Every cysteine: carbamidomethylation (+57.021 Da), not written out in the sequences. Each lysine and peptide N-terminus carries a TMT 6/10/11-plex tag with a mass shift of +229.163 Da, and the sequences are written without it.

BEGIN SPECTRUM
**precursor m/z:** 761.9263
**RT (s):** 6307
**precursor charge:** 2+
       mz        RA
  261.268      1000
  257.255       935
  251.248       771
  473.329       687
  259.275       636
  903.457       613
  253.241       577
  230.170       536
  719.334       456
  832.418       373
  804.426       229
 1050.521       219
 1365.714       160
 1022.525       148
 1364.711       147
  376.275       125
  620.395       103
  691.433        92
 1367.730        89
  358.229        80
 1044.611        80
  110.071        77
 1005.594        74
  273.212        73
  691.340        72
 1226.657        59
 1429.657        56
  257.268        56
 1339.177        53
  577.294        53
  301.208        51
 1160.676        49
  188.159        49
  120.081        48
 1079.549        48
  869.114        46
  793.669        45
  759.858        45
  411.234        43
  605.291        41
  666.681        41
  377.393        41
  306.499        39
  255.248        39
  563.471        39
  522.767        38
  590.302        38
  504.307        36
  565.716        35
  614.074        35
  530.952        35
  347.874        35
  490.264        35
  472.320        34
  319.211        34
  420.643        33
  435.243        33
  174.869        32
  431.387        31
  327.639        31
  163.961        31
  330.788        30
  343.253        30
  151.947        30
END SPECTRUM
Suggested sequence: AGCSNIAFPK
Posterior probability: 99%
Monoisotopic mass: 1521.8379 Da | Precursor error: +0.1 ppm | Share of listed intensity explained: 41% | Protein match: Solute carrier family 5 (Sodium/glucose cotransporter), member 1 (MGAL_10B021352, A0A8B6HP98) | Location: 348-357 | Taxon: Mytilus galloprovincialis | Stretches of unproven order: none
Fragment annotation:
m/z 376.275: y1+
m/z 473.329: y2+
m/z 620.395: y3+
m/z 691.433: y4+
m/z 1005.594: y7+
m/z 301.208: b1+
m/z 358.229: b2+
m/z 605.291: b4+
m/z 719.334: b5+
m/z 832.418: b6+
m/z 903.457: b7+
m/z 1050.521: b8+
m/z 273.212: a1+
m/z 490.264: a3+
m/z 577.294: a4+
m/z 691.340: a5+
m/z 804.426: a6+
m/z 1022.525: a8+
m/z 120.081: imm F
m/z 230.170: tag ion

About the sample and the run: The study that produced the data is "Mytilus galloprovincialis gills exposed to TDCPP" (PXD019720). The biological source of the sample is Mytilus galloprovincialis. Recorded for this sample: run type: fraction series; material: gills; mixed conditions: control, solvent control (acetone) and TDCPP 10 µg/L at 7 and 28 days; extract: high pH reversed-phase peptide fraction; fraction: fraction 7. Cleaved with trypsin. Recorded on LTQ Orbitrap Elite.